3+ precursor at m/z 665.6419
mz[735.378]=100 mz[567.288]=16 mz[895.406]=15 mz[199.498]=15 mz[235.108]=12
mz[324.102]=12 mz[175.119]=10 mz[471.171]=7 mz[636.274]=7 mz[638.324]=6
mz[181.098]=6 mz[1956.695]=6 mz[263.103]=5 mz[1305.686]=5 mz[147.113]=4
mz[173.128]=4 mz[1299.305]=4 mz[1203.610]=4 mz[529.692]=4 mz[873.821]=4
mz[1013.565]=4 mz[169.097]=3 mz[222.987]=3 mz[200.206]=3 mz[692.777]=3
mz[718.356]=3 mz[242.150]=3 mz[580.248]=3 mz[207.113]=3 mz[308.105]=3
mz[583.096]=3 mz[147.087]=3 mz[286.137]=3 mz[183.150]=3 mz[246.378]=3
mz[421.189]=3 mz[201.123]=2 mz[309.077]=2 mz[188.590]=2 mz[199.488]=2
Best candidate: YC[Carbamidomethyl]FLQLSSTC[Carbamidomethyl]PAGFTSR
Assignment confidence: high, 90%
Formula: C87H131N23O27S2
Calculated monoisotopic mass: 1993.9026 Da
Mass error: +0.6 ppm
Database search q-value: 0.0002
Annotated peaks:
175.119,y1
567.288,y5
638.324,y6
735.378,y7
895.406,y8
324.102,b2
471.171,b3
718.356,y7-NH3
169.097,int(PA)
173.128,int(LS-CO)
201.123,int(LS)
242.150,int(LQ)
308.105,int(C[Carbamidomethyl]F)
421.189,int(C[Carbamidomethyl]FL)

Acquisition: This one is from Schistosoma mansoni. Proteins were proteolysed with trypsin.